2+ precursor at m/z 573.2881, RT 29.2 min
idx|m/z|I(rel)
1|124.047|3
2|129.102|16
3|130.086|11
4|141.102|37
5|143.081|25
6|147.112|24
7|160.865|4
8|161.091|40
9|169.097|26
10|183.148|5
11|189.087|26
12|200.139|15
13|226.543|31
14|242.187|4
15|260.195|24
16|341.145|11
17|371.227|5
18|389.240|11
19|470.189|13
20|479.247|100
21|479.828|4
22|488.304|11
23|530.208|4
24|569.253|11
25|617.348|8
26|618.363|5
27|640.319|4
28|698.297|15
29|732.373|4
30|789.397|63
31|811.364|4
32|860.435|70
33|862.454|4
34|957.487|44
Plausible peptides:
1) STPAGDEVELK, 99%
Elemental formula: C48H80N12O20
Monoisotopic mass: 1144.5612 Da
Precursor mass error: +0.4 ppm
Bonds covered: 9 of 10
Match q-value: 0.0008
Order taken from the database: S1-T2
Explained peaks: 129.102 y1-H2O; 130.086 y1-NH3; 141.102 internal-PA-CO; 147.112 y1; 161.091 a2; 169.097 internal-PA; 189.087 b2; 242.187 y2-H2O; 260.195 y2; 341.145 internal-PAGD; 371.227 y3-H2O; 389.240 y3; 470.189 internal-PAGDE; 479.247 y9++; 488.304 y4; 569.253 internal-PAGDEV; 617.348 y5; 732.373 y6; 789.397 y7; 860.435 y8; 957.487 y9

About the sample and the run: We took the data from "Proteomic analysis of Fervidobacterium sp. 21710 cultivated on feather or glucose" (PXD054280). Sample conditions: organism: Fervidobacterium sp; strain: DSM 21710; genome: CP126500. Digestion was done with trypsin. Instrument = Orbitrap Exploris 480.